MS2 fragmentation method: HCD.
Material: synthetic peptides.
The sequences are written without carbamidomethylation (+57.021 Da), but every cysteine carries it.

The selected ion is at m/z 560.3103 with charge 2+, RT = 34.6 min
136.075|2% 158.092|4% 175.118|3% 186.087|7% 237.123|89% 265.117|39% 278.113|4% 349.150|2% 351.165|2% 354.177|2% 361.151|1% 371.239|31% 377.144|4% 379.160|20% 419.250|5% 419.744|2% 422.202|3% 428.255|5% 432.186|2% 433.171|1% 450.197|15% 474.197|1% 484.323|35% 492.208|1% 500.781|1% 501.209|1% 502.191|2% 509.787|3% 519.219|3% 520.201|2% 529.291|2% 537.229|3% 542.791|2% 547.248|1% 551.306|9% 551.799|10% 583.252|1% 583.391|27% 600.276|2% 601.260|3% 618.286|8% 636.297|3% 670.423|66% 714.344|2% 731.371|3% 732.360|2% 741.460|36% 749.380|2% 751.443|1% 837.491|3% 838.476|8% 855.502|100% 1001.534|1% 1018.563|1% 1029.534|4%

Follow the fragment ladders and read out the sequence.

Precursor: m/z 560.3103; charge: 2+; neutral mass: 1118.606 Da.

The y series goes from the C-terminus, and its starting value is water plus a proton (19.018):
y1 175.118: +156.100 = R
y3 371.239: +196.121 = perhaps P + V (order unknown)
y4 484.323: +113.084 = L/I
y5 583.391: +99.068 = V
y6 670.423: +87.032 = S
y7 741.460: +71.037 = A
y8 855.502: +114.042 = N
y9 1018.563: +163.061 = Y
Remaining mass between the last y ion and MH+: 101.05 = T

From a start of one proton (1.007), the b ions read from the N-terminal end:
b2 265.117: +264.110 = perhaps T + Y (order unknown)
b3 379.160: +114.043 = N
b4 450.197: +71.037 = A
b5 537.229: +87.032 = S
b6 636.297: +99.068 = V
b7 749.380: +113.083 = L/I
From the last b ion up to MH+ less water: 352.22 = a gap of unknown composition

Combined: TYNASVL{196.121}R. These steps give only the mass of each gap. L = Leu or Ile.

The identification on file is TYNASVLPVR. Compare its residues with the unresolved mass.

The gap of 196.121 is PV, calculated 196.121.
Whole peptide: calculated 1118.608 Da, measured 1118.606.

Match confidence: very high
Peak labels: 175.118 y1+; 371.239 y3+; 484.323 y4+; 583.391 y5+; 670.423 y6+; 741.460 y7+; 855.502 y8+; 428.255 y8++; 1018.563 y9+; 509.787 y9++; 265.117 b2+; 379.160 b3+; 450.197 b4+; 537.229 b5+; 636.297 b6+; 749.380 b7+; 158.092 y1-NH3+; 837.491 y8-H2O+; 838.476 y8-NH3+; 419.250 y8-H2O++; 419.744 y8-NH3++; 1001.534 y9-NH3+; 500.781 y9-H2O++; 361.151 b3-H2O+; 432.186 b4-H2O+; 433.171 b4-NH3+; 519.219 b5-H2O+; 520.201 b5-NH3+; 618.286 b6-H2O+; 731.371 b7-H2O+; 732.360 b7-NH3+; 237.123 a2+; 351.165 a3+; 422.202 a4+; 551.306 precursor-H2O++; 551.799 precursor-NH3++; 186.087 internal-NA; 278.113 internal-YN; 349.150 internal-YNA; 136.075 immonium Y